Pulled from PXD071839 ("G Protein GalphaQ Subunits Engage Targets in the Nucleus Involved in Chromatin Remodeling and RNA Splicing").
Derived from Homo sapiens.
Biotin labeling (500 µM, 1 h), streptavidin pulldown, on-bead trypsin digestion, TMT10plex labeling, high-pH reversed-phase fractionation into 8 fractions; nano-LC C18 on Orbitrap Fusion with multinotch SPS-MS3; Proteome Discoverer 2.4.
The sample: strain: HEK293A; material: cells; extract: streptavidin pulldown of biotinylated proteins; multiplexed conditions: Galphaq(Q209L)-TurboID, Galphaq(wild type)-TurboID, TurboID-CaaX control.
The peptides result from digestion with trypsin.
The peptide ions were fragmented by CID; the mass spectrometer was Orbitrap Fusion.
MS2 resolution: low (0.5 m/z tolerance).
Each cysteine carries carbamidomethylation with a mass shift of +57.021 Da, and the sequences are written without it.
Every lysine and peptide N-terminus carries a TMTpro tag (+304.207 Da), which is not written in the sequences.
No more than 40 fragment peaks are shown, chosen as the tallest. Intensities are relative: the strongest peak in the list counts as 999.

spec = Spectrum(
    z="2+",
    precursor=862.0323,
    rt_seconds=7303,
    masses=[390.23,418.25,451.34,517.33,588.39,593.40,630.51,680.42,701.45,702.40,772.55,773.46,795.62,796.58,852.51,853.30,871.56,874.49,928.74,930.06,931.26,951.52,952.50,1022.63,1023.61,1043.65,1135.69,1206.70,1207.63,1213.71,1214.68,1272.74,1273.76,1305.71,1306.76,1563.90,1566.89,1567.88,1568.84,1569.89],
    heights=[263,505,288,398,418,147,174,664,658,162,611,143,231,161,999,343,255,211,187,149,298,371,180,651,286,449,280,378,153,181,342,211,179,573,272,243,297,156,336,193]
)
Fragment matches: 451.34 y1, 593.40 y3, 680.42 y4, 795.62 y5, 852.51 y6, 951.52 y7, 1022.63 y8, 1135.69 y9, 1206.70 y10, 1305.71 y11, 418.25 b1, 517.33 b2, 588.39 b3, 701.45 b4, 772.55 b5, 871.56 b6, 928.74 b7, 1043.65 b8, 1272.74 b11, 390.23 a1, 702.40 b4 M+1, 773.46 b5 M+1, 952.50 y7 M+1, 1023.61 y8 M+1, 1207.63 y10 M+1, 1273.76 b11 M+1, 1306.76 y11 M+1
Rank 1: IVAIAVGDSAAK
Confidence in the match: near certain
Calculated mass: 1722.0537 Da; Intensity explained: 76%; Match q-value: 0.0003; Protein: Cell surface hyaluronidase CEMIP2 (CEMIP2, Q9UHN6); Position in protein: 309-320; Protein's organism: Homo sapiens; Stretches of unproven order: none